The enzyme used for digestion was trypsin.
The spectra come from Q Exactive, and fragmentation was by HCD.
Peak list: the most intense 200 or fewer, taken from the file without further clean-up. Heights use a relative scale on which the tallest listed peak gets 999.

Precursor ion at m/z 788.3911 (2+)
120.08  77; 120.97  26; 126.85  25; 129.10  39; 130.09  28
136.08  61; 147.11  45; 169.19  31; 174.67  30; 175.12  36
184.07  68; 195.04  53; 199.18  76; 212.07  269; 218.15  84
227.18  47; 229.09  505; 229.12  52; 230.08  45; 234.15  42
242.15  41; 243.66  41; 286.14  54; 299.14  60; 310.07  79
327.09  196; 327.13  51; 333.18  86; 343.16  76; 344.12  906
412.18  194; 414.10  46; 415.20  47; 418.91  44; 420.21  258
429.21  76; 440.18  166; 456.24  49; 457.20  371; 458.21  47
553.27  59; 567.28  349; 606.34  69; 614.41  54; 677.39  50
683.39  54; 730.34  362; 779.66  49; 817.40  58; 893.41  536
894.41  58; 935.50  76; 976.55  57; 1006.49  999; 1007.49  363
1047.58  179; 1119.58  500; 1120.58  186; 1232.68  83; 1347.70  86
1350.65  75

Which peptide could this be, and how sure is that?
NNDLILYYFSDAK (confidence 0.99)

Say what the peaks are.
120.08 is imm F; 129.10 is y1-H2O; 130.09 is y1-NH3; 136.08 is imm Y; 147.11 is y1; 199.18 is int. LI-CO; 212.07 is b2-NH3; 218.15 is y2; 227.18 is int. LI; 229.09 is b2; 230.08 is int. ND; 327.09 is b3-NH3; 333.18 is y3; 343.16 is int. NDL; 344.12 is b3; 420.21 is y4; 429.21 is a4; 440.18 is b4-NH3; 456.24 is int. NDLI; 457.20 is b4; 567.28 is y5; 730.34 is y6; 893.41 is y7; 894.41 is y7 isotope; 1006.49 is y8; 1007.49 is y8 isotope; 1119.58 is y9; 1120.58 is y9 isotope

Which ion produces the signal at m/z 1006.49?
Ion: y8. m/z: 1006.49. Corresponds to the last 8 residues (LYYFSDAK), charge 1+.